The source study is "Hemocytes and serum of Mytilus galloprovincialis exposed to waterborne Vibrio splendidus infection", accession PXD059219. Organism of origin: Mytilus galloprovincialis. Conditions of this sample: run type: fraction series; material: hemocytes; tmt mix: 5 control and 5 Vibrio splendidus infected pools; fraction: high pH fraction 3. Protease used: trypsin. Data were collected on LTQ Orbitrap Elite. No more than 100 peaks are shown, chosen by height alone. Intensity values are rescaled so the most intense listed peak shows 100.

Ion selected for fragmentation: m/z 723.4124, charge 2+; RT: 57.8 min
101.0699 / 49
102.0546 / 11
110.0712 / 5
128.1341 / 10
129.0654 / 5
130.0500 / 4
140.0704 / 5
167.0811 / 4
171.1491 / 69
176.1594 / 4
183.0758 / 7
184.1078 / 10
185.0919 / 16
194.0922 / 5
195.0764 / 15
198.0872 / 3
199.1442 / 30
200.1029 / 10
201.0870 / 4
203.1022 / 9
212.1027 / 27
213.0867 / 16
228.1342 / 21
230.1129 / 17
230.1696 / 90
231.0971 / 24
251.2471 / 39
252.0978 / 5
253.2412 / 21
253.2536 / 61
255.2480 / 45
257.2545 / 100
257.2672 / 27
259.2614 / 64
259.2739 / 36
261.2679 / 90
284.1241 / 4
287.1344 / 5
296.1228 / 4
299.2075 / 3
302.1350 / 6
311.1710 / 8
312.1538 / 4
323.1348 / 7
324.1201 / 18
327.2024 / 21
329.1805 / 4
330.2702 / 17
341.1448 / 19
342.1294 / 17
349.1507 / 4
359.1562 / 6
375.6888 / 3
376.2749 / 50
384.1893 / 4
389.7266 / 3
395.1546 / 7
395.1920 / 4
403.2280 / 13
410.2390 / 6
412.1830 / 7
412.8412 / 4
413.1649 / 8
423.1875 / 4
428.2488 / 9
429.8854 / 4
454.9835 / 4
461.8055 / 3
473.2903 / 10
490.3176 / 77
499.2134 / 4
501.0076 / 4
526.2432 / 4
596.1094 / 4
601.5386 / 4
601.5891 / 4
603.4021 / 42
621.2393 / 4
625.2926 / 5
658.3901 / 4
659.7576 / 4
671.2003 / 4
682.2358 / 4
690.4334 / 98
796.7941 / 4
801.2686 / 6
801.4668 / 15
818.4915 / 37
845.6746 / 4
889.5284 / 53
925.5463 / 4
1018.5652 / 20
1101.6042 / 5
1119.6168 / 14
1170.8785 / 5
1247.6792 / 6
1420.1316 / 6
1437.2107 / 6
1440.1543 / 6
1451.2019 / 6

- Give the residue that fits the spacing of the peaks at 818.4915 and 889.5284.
  The distance between the peaks is 71.0369, which fits the residue mass of alanine (A), 71.0371.

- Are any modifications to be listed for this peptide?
  Yes, the peptide carries a TMT 6/10/11-plex tag on K11.

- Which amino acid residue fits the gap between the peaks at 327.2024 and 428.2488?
  They sit 101.0464 apart, and that matches threonine (T) (residue mass 101.0477).

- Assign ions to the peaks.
  376.2749 y1 +K(+229.16), 490.3176 y2 +N, 603.4021 y3 +L, 690.4334 y4 +S, 818.4915 y5 +Q, 889.5284 y6 +A, 1018.5652 y7 +E, 1119.6168 y8 +T, 1247.6792 y9 +Q, 199.1442 b2 +VV, 327.2024 b3 +Q, 428.2488 b4 +T, 473.2903 y2-NH3, 801.4668 y5-NH3, 1101.6042 y8-H2O, 410.2390 b4-H2O, 171.1491 a2, 299.2075 a3, 284.1241 TEA-H2O internal, 287.1344 AQS internal, 302.1350 TEA internal, 311.1710 VQT-H2O internal, 329.1805 VQT internal, 341.1448 QTE-H2O internal, 359.1562 QTE internal, 101.0699 Imm-Q, 102.0546 Imm-E, 230.1696 intact tag, 128.1341 reporter ion

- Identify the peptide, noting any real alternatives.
  * VVQTEAQSLNK(+229.16) (prob. 99%)